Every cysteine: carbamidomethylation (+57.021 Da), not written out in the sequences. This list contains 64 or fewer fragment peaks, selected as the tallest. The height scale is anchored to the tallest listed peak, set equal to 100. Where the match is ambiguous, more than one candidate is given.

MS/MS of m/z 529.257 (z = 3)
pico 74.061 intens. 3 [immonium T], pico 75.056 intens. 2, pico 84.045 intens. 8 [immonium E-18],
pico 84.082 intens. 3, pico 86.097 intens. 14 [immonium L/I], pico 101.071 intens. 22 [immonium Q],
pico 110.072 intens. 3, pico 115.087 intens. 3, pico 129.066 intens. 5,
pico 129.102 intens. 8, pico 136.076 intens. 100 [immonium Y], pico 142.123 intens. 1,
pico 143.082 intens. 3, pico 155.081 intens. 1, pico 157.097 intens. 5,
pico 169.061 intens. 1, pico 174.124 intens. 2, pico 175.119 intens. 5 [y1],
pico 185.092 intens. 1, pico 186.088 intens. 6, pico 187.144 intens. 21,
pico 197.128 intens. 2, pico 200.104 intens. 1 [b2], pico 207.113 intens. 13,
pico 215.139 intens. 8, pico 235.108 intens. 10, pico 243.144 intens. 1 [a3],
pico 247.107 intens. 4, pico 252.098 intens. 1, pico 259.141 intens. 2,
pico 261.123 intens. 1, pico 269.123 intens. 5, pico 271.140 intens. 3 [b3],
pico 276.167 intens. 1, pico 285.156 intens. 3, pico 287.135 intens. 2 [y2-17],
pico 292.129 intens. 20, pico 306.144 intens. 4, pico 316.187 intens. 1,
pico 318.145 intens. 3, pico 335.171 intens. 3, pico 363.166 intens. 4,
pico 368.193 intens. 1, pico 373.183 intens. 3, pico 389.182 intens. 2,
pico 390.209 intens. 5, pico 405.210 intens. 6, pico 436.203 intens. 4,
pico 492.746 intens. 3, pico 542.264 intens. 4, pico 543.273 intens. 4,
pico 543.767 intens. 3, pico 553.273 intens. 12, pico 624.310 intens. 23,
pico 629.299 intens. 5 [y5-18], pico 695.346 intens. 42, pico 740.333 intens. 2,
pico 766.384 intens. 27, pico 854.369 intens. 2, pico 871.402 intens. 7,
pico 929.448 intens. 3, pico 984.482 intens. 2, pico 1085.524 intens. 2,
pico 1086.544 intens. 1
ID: AQATLYYQQSQER
Posterior probability: 70%
Further peaks fit a co-eluting peptide: GAYAAAYNTR (2+, m/z 529.26): b2 129.066, y2 276.167, b3 292.129, b4 363.166, y3 390.209, y4 553.273, y5 624.310, y6 695.346, y7 766.384, y8 929.448

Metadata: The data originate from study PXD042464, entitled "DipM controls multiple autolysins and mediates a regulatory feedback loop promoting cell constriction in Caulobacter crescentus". The sample under study is from Caulobacter vibrioides. The study maps protein interaction partners of the cell-division regulator DipM and its autolysin targets in Caulobacter crescentus by crosslinking co-immunoprecipitation and mass spectrometry. These runs belong to the SdpA-FLAG bait experiment, in which the FLAG-tagged lytic transglycosylase SdpA is compared with an untagged SdpA control strain. Sample conditions: strain: NA1000 derivative; material: cells; extract: anti-FLAG co-immunoprecipitation after formaldehyde crosslinking. Cleaved with trypsin. Mass spectrometer: Q Exactive Plus. Fragmentation method: HCD.